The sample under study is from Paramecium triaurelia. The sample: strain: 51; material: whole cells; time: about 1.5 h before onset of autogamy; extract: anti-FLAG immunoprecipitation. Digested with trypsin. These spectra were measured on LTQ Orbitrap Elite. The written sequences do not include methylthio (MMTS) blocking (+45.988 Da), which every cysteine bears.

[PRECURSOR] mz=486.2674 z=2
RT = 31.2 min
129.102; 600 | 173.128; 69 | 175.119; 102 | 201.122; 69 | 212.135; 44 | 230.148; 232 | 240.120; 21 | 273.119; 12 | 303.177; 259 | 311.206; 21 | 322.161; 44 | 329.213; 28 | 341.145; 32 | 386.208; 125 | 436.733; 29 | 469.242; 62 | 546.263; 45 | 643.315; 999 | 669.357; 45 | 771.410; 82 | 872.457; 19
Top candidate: VTKPGADQR [very high]
Molecular formula: C40H70N14O14 | Mass error: +0.7 ppm | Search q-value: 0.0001
Assigned peaks:
173.13 → a2
175.12 → y1
201.12 → b2
230.15 → internal-TK
303.18 → y2
311.21 → b3-H2O
322.16 → y6^2
341.15 → internal-PGAD
386.21 → y7^2
436.73 → y8^2
546.26 → y5
643.32 → y6
669.36 → b7
771.41 → y7
872.46 → y8